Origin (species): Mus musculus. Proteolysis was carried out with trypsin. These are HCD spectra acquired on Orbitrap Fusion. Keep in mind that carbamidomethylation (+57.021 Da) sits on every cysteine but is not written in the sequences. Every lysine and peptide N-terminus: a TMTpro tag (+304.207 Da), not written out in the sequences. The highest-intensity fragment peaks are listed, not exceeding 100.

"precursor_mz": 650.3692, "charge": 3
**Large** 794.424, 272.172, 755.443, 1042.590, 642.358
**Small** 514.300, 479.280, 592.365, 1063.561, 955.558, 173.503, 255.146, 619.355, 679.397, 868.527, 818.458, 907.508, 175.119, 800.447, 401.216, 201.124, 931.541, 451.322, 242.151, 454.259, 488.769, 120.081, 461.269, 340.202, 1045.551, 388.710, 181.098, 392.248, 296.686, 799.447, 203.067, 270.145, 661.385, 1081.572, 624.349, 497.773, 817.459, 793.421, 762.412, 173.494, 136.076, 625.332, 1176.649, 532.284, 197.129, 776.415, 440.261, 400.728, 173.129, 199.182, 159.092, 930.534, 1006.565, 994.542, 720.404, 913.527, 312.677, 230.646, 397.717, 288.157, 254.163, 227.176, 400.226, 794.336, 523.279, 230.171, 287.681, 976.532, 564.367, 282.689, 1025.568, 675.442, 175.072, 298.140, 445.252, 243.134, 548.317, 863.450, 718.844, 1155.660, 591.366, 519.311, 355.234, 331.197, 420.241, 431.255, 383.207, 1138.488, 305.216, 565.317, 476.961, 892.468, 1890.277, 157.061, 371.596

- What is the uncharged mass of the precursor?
  Take the m/z, subtract 1.00728, multiply what remains by 3, and you get 1948.086 Da.

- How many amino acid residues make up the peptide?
  The peptide has 15 residues.

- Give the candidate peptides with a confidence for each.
    SSLSDISSLLQIEPR (0.99)

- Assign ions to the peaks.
  157.061 = int SS-18, 173.129 = int SL-28, 175.072 = int SS, 175.119 = y1, 199.182 = int LL-28, 201.124 = int SL, 203.067 = int SD, 227.176 = int LL, 242.151 = int LQ, 243.134 = int IE, 254.163 = y2-18, 255.146 = y2-17, 270.145 = int SLS-18, 272.172 = y2, 288.157 = int SLS, 305.216 = intact tag, 312.677 = y5-18^2, 355.234 = int LLQ, 383.207 = y3-18, 392.248 = b1, 401.216 = y3, 461.269 = b2-18, 479.280 = b2, 514.300 = y4, 564.367 = a3, 592.365 = b3, 624.349 = y5-18, 625.332 = y5-17, 642.358 = y5, 661.385 = b4-18, 679.397 = b4, 755.443 = y6, 776.415 = b5-18, 794.424 = b5, 868.527 = y7, 907.508 = b6, 955.558 = y8, 976.532 = b7-18, 994.542 = b7, 1025.568 = y9-17, 1042.590 = y9, 1063.561 = b8-18, 1081.572 = b8, 1176.649 = b9-18

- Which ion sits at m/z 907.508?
  The signal at m/z 907.508 corresponds to b6, namely the first 6 residues (SSLSDI), charge 1+.

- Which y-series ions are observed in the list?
  y1, y2, y3, y4, y5, y6, y7, y8 and y9.

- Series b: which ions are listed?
  b1, b2, b3, b4, b5, b6, b7 and b8.

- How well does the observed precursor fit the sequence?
  Theoretical m/z = 650.3673, thus error = +2.9 ppm.